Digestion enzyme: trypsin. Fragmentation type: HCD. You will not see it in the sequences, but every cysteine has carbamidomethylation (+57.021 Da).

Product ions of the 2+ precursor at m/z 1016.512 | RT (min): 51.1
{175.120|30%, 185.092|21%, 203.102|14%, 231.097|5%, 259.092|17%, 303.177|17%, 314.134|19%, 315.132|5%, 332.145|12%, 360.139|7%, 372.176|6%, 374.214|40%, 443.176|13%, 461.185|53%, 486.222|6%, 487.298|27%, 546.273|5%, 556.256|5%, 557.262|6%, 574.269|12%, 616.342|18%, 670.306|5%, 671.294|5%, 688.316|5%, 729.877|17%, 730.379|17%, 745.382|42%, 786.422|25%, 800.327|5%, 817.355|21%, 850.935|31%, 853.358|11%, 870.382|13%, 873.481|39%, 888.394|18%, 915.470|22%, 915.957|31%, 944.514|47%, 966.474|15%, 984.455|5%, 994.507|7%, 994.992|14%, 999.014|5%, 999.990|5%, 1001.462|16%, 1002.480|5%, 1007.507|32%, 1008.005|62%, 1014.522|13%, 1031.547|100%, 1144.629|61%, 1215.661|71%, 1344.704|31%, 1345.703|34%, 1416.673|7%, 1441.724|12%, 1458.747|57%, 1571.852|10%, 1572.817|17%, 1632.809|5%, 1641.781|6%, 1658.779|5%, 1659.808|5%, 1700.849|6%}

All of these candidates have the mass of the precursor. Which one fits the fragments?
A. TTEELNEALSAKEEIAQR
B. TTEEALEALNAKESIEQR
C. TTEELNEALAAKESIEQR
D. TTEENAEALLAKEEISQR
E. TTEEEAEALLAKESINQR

TTEELNEALSAKEEIAQR, labeled A. Matched b and y ions per candidate: 28 for A, 10 for B, 21 for C, 10 for D and 10 for E.

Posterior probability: 0.99
Fragment ions:
mz,ion
175.120,y1
303.177,y2
374.214,y3
487.298,y4
616.342,y5
745.382,y6
873.481,y7
944.514,y8
1031.547,y9
1144.629,y10
1215.661,y11
1344.704,y12
1458.747,y13
729.877,y13²⁺
1571.852,y14
786.422,y14²⁺
1700.849,y15
850.935,y15²⁺
915.470,y16²⁺
203.102,b2
332.145,b3
461.185,b4
574.269,b5
688.316,b6
817.355,b7
888.394,b8
1001.462,b9
1416.673,b13
1014.522,y9-NH3
1441.724,y13-NH3
185.092,b2-H2O
314.134,b3-H2O
443.176,b4-H2O
556.256,b5-H2O
670.306,b6-H2O
671.294,b6-NH3
800.327,b7-NH3
870.382,b8-H2O
984.455,b9-NH3
1641.781,b15-NH3
546.273,a5
1007.507,precursor-H2O²⁺
1008.005,precursor-NH3²⁺
231.097,TE internal
259.092,EE internal
315.132,NEA internal
360.139,TEE internal
372.176,EEL internal
486.222,EELN internal
730.379,y13²⁺ isotope
1345.703,y12 isotope